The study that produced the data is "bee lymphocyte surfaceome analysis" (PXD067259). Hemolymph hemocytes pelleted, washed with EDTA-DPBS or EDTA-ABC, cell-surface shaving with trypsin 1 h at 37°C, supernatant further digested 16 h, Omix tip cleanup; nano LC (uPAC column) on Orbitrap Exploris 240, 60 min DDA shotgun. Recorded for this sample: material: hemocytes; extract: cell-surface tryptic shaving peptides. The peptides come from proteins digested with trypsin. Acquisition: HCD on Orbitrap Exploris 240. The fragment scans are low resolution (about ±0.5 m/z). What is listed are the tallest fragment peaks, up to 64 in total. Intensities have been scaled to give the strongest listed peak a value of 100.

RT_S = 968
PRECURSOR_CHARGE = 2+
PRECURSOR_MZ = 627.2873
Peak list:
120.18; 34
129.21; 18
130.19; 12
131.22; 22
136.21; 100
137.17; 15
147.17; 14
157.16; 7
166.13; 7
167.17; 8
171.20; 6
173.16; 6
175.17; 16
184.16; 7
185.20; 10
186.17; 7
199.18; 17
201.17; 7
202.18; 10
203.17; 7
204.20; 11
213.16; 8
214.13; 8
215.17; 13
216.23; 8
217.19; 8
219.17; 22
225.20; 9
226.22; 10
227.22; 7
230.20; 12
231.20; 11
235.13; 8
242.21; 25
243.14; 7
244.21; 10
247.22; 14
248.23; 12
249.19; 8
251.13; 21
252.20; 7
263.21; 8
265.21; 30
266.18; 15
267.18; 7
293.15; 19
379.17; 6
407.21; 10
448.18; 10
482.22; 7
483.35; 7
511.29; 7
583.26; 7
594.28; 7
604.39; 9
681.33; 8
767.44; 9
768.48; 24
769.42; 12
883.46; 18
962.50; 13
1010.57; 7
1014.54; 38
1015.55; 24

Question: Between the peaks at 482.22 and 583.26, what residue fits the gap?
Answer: The separation is 101.04, consistent with threonine (T) at residue mass 101.05.

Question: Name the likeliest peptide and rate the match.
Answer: YENYTTSFTK
Est. probability: 99%
Other contenders: nothing close

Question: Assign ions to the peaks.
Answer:
- Imm-F, 120.18
- a2, 265.21
- b2, 293.15
- y1-H2O, 129.21
- y1, 147.17
- y2-H2O, 230.20
- b3, 407.21
- y4, 482.22
- y5, 583.26
- a3, 379.17

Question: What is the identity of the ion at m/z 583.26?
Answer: It is y5 at m/z 583.26: the last 5 residues (TSFTK), charge 1+.

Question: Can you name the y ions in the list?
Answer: y1, y4 and y5.